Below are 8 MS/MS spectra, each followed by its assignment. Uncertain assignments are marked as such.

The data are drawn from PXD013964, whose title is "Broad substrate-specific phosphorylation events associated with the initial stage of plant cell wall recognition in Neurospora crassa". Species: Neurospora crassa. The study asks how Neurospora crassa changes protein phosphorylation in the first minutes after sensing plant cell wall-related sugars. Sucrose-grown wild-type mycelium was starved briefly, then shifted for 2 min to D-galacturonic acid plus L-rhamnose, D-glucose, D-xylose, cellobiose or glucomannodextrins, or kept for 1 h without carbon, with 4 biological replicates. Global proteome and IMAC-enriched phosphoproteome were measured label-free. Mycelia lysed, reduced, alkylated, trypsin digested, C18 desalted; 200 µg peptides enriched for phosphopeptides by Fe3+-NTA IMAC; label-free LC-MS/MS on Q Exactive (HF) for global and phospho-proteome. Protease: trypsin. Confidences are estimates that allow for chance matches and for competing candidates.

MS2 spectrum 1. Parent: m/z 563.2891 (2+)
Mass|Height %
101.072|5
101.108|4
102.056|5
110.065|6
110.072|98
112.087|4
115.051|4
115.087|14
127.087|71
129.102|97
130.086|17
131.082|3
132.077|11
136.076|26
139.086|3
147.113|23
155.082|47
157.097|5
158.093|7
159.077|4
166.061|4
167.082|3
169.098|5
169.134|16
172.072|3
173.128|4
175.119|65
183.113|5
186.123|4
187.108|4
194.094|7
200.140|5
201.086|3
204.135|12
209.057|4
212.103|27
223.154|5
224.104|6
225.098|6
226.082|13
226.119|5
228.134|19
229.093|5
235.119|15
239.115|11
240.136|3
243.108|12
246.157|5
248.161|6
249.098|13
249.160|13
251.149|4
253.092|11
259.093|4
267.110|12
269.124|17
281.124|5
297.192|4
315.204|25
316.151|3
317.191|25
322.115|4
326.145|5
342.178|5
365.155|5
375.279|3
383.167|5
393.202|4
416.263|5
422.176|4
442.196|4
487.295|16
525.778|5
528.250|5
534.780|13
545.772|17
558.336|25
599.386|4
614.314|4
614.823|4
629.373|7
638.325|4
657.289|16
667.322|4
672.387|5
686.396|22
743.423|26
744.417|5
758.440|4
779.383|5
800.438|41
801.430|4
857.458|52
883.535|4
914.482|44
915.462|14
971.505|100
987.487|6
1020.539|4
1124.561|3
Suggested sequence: GPGGGGGGAAAVAAR
Probability: 99%
Protein: protein-tyrosine-phosphatase (NCU08158, Q7S4J2) | Position in protein: 391-405
Fragment matches: 175.119 -> y1 +R, 246.157 -> y2 +A, 317.191 -> y3 +A, 416.263 -> y4 +V, 487.295 -> y5 +A, 558.336 -> y6 +A, 629.373 -> y7 +A, 686.396 -> y8 +G, 743.423 -> y9 +G, 800.438 -> y10 +G, 857.458 -> y11 +G, 914.482 -> y12 +G, 971.505 -> y13 +G, 534.780 -> y14²⁺ +P, 155.082 -> b2 +GP, 212.103 -> b3 +G, 269.124 -> b4 +G, 326.145 -> b5 +G, 383.167 -> b6 +G, 158.093 -> y1-NH3, 194.094 -> b3-H2O, 365.155 -> b6-H2O, 422.176 -> b7-H2O, 127.087 -> a2, 115.051 -> internal GG, 172.072 -> internal GGG, 229.093 -> internal GGGG, 243.108 -> internal GGGA, 112.087 -> immonium R-NH3

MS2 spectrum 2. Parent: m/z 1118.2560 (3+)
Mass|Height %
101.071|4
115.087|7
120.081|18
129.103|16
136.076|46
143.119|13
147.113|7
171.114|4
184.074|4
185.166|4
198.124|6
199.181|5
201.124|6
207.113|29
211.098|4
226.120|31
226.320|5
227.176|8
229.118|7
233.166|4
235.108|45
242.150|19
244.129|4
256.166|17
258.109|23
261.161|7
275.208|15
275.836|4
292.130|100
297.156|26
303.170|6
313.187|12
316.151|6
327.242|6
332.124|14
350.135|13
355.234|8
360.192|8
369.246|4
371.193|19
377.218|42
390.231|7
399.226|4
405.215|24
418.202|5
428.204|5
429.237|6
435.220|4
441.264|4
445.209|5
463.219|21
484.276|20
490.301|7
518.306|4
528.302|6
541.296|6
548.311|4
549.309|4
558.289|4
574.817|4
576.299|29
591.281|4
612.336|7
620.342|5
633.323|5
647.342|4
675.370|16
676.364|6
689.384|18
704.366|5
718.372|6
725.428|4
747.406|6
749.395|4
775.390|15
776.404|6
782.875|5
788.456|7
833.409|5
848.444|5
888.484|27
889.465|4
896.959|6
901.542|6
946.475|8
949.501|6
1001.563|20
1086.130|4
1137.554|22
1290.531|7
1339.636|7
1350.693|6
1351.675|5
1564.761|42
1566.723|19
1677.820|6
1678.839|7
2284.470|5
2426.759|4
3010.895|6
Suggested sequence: YAGLIDAAIIFSDILVIPQAMGMTVEMVDKK
Probability: 99%
Protein: Uroporphyrinogen decarboxylase (NCU02771, Q7SE23) | Position in protein: 99-129
Fragment matches: 147.113 -> y1 +K, 275.208 -> y2 +K, 390.231 -> y3 +D, 620.342 -> y5 +MV, 749.395 -> y6 +E, 848.444 -> y7 +V, 949.501 -> y8 +T, 1137.554 -> y10 +GM, 1339.636 -> y12 +AM, 1564.761 -> y14 +PQ, 782.875 -> y14²⁺, 1677.820 -> y15 +I, 235.108 -> b2 +YA, 292.130 -> b3 +G, 405.215 -> b4 +L, 518.306 -> b5 +I, 633.323 -> b6 +D, 704.366 -> b7 +A, 775.390 -> b8 +A, 888.484 -> b9 +I, 1001.563 -> b10 +I, 1350.693 -> b13 +FSD, 129.103 -> y1-H2O, 207.113 -> a2, 377.218 -> a4, 490.301 -> a5, 676.364 -> a7, 747.406 -> a8, 143.119 -> internal GL-CO, 171.114 -> internal GL, 198.124 -> internal PQ-CO, 199.181 -> internal LI-CO, 201.124 -> internal TV, 226.120 -> internal PQ, 227.176 -> internal LI, 229.118 -> internal ID, 233.166 -> internal IF-CO, 242.150 -> internal AGL, 244.129 -> internal DK, 256.166 -> internal AAI, 258.109 -> internal DAA, 261.161 -> internal IF, 297.156 -> internal PQA, 316.151 -> internal SDI, 332.124 -> internal FSD-H2O, 350.135 -> internal FSD, 355.234 -> internal AGLI, 371.193 -> internal IDAA, 399.226 -> internal GLID, 429.237 -> internal SDIL, 463.219 -> internal IFSD, 101.071 -> immonium Q, 120.081 -> immonium F, 136.076 -> immonium Y

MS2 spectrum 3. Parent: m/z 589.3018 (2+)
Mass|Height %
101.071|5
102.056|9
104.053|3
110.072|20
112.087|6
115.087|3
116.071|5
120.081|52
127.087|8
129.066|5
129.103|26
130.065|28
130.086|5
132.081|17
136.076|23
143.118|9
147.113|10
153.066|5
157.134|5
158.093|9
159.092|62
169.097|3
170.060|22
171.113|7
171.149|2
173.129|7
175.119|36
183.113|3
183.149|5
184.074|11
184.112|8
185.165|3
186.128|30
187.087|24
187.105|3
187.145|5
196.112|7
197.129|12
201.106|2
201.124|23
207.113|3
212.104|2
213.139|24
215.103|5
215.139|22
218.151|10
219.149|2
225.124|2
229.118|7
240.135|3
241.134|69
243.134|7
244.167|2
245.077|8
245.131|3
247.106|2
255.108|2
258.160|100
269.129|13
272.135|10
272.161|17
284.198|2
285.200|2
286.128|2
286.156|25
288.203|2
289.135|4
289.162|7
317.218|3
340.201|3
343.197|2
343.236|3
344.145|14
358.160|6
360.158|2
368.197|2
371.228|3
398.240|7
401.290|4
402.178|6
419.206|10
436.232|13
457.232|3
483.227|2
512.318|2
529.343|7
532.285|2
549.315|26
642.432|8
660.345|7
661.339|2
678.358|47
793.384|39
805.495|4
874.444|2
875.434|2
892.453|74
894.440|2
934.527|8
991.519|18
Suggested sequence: WVVDEIFNR
Probability: 99%
Protein: S-adenosylmethionine-dependent methyltransferase-like protein (NCU00486, Q7RWU1) | Position in protein: 695-703
Fragment matches: 175.119 -> y1 +R, 289.162 -> y2 +N, 436.232 -> y3 +F, 549.315 -> y4 +I, 678.358 -> y5 +E, 793.384 -> y6 +D, 892.453 -> y7 +V, 991.519 -> y8 +V, 286.156 -> b2 +WV, 158.093 -> y1-NH3, 272.135 -> y2-NH3, 419.206 -> y3-NH3, 532.285 -> y4-NH3, 660.345 -> y5-H2O, 874.444 -> y7-H2O, 875.434 -> y7-NH3, 258.160 -> a2, 215.103 -> internal VD, 215.139 -> internal EI-CO, 225.124 -> internal EI-H2O, 243.134 -> internal EI, 245.077 -> internal DE, 344.145 -> internal VDE, 358.160 -> internal DEI, 457.232 -> internal VDEI, 102.056 -> immonium E, 112.087 -> immonium R-NH3, 120.081 -> immonium F, 159.092 -> immonium W

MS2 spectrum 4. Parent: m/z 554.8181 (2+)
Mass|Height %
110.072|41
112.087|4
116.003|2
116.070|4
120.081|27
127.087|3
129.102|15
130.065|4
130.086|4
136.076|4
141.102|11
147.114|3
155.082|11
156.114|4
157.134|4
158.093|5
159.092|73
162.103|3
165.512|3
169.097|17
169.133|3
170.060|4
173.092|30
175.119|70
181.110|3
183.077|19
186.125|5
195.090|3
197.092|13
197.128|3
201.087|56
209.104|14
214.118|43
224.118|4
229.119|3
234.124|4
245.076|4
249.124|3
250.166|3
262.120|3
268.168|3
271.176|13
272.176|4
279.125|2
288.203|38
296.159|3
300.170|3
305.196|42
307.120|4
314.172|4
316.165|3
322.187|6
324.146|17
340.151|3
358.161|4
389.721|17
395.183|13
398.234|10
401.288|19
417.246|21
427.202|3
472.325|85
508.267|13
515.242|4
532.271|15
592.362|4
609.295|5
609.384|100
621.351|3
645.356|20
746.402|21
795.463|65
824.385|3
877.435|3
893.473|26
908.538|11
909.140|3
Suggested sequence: EAIWHAIIR
Probability: 99%
Protein: Sulfate adenylyltransferase (cys-11, Q7SE75) | Position in protein: 272-280
Fragment matches: 175.119 -> y1 +R, 288.203 -> y2 +I, 401.288 -> y3 +I, 472.325 -> y4 +A, 609.384 -> y5 +H, 305.196 -> y5²⁺, 795.463 -> y6 +W, 398.234 -> y6²⁺, 201.087 -> b2 +EA, 314.172 -> b3 +I, 158.093 -> y1-NH3, 271.176 -> y2-NH3, 592.362 -> y5-NH3, 389.721 -> y6-NH3²⁺, 183.077 -> b2-H2O, 296.159 -> b3-H2O, 173.092 -> a2, 181.110 -> internal HA-CO, 209.104 -> internal HA, 272.176 -> internal IW-CO, 300.170 -> internal IW, 322.187 -> internal HAI, 324.146 -> internal WH, 395.183 -> internal WHA, 508.267 -> internal AIWH, 110.072 -> immonium H, 112.087 -> immonium R-NH3, 159.092 -> immonium W

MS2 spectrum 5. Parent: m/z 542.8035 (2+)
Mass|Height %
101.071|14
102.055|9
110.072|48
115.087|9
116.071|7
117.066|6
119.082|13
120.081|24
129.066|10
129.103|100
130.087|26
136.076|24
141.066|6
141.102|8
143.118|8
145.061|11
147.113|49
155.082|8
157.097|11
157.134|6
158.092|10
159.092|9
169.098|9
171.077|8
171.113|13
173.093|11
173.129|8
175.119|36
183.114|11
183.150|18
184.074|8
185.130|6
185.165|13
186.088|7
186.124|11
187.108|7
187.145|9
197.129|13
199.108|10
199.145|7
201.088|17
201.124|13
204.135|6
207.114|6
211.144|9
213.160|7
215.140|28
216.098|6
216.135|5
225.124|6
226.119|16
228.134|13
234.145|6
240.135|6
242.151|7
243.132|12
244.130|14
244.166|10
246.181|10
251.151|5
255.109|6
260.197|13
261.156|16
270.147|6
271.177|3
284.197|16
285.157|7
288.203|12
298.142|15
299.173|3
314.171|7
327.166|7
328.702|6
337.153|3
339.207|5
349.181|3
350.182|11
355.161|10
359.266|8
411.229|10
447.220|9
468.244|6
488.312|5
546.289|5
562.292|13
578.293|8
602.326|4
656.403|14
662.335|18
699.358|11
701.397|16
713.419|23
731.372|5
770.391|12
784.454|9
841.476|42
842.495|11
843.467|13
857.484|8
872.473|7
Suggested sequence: SGVGAGPAELVK
Probability: 99%
Protein: GPI-anchored cell wall beta-1,3-endoglucanase EglC (NCU09175, Q7S340) | Position in protein: 148-159
Fragment matches: 147.113 -> y1 +K, 246.181 -> y2 +V, 359.266 -> y3 +L, 488.312 -> y4 +E, 656.403 -> y6 +PA, 328.702 -> y6²⁺, 713.419 -> y7 +G, 784.454 -> y8 +A, 841.476 -> y9 +G, 145.061 -> b2 +SG, 244.130 -> b3 +V, 129.103 -> y1-H2O, 130.087 -> y1-NH3, 226.119 -> b3-H2O, 117.066 -> a2, 216.135 -> a3, 102.055 -> immonium E

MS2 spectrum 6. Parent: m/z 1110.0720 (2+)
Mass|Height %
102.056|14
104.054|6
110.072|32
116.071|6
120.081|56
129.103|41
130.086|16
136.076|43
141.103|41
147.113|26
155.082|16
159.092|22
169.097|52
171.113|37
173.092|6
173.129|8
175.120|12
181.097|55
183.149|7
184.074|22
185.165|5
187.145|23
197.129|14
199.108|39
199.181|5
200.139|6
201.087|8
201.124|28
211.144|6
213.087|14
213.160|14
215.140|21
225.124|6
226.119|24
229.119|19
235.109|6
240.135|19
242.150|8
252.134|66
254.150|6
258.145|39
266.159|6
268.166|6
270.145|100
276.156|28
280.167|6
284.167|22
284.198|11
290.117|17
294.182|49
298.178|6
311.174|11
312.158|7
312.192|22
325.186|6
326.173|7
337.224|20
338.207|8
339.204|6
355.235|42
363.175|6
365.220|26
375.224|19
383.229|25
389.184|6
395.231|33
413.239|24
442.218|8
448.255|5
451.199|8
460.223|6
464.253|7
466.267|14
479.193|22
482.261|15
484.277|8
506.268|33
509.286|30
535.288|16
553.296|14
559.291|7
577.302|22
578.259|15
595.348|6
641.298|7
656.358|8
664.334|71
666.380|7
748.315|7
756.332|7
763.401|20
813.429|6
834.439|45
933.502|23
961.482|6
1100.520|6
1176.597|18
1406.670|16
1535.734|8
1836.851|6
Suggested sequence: APTITSLETEGWVAVSAMVEK
Probability: 99%
Protein: ATP phosphoribosyltransferase (his-2, Q7SDF1) | Position in protein: 286-306
Fragment matches: 147.113 -> y1 +K, 276.156 -> y2 +E, 375.224 -> y3 +V, 506.268 -> y4 +M, 577.302 -> y5 +A, 664.334 -> y6 +S, 763.401 -> y7 +V, 834.439 -> y8 +A, 933.502 -> y9 +V, 1535.734 -> y14, 169.097 -> b2 +AP, 270.145 -> b3 +T, 383.229 -> b4 +I, 484.277 -> b5 +T, 813.429 -> b8 +SLE, 129.103 -> y1-H2O, 130.086 -> y1-NH3, 258.145 -> y2-H2O, 559.291 -> y5-H2O, 252.134 -> b3-H2O, 365.220 -> b4-H2O, 466.267 -> b5-H2O, 553.296 -> b6-H2O, 666.380 -> b7-H2O, 141.103 -> a2, 242.150 -> a3, 355.235 -> a4, 171.113 -> internal VA, 173.129 -> internal SL-CO, 181.097 -> internal PT-H2O, 187.145 -> internal TI-CO, 197.129 -> internal TI-H2O, 199.108 -> internal PT, 201.124 -> internal SL, 215.140 -> internal TI, 229.119 -> internal VE, 290.117 -> internal SAM, 294.182 -> internal PTI-H2O, 312.192 -> internal PTI, 389.184 -> internal VSAM, 413.239 -> internal PTIT, 102.056 -> immonium E, 104.054 -> immonium M, 159.092 -> immonium W

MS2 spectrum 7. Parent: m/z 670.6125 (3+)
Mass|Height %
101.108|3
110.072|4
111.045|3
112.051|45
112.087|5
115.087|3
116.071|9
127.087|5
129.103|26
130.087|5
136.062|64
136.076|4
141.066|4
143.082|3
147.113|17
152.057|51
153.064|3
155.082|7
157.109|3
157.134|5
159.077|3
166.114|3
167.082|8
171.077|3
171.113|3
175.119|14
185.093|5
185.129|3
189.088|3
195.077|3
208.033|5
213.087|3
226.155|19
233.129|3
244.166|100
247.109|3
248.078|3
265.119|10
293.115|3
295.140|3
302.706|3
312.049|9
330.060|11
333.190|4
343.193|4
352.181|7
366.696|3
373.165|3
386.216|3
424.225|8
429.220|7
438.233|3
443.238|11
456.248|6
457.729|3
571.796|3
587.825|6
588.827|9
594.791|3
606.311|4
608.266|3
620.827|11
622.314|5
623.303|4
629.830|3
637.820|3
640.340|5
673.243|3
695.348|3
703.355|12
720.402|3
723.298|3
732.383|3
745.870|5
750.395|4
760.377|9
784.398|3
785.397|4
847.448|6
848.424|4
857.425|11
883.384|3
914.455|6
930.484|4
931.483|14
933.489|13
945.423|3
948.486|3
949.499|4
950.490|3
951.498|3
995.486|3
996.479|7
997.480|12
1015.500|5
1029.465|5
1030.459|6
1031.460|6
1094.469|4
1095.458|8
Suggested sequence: AS(ph)PGPSEDSSTGPGPYGPNR
Probability: 35%
Competing matches: ASPGPS(ph)EDSSTGPGPYGPNR (confidence 20%); ASPGPSEDSS(ph)TGPGPYGPNR (confidence 15%); ASPGPSEDS(ph)STGPGPYGPNR (confidence 15%)
Localization is not certain.
Protein: Uncharacterized protein (NCU08793, U9W906) | Position in protein: 423-442
Fragment matches, taking the likeliest candidate: 175.119 -> y1 +R, 386.216 -> y3 +PN, 443.238 -> y4 +G, 703.355 -> y6 +PY, 352.181 -> y6²⁺, 760.377 -> y7 +G, 857.425 -> y8 +P, 429.220 -> y8²⁺, 914.455 -> y9 +G, 457.729 -> y9²⁺, 1015.500 -> y10 +T, 157.109 -> y1-H2O, 997.480 -> y10-H2O, 141.066 -> b2-H3PO4, 295.140 -> b4-H3PO4, 608.266 -> b7-H3PO4, 723.298 -> b8-H3PO4, 112.087 -> immonium R-NH3, 136.076 -> immonium Y

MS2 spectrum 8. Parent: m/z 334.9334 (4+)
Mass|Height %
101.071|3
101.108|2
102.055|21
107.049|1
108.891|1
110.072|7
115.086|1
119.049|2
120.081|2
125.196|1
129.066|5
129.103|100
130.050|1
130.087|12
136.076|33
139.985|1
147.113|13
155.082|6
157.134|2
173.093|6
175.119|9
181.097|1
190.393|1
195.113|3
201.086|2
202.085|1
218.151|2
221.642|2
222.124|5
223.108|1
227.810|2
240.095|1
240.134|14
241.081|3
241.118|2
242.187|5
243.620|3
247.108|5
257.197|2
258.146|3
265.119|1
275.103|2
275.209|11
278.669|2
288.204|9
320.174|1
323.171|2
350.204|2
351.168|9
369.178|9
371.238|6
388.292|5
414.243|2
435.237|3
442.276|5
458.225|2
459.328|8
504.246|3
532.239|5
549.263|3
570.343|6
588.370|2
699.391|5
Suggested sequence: AEKEYQEALKK
Probability: 99%
Protein: Nuclear segregation protein (NCU05304, Q7S8Z6) | Position in protein: 32-42
Fragment matches: 147.113 -> y1 +K, 275.209 -> y2 +K, 388.292 -> y3 +L, 459.328 -> y4 +A, 588.370 -> y5 +E, 201.086 -> b2 +AE, 458.225 -> b4 +KE, 129.103 -> y1-H2O, 130.087 -> y1-NH3, 257.197 -> y2-H2O, 350.204 -> y6-NH3²⁺, 173.093 -> a2, 549.263 -> internal KEYQ, 101.071 -> immonium Q, 101.108 -> immonium K, 102.055 -> immonium E, 136.076 -> immonium Y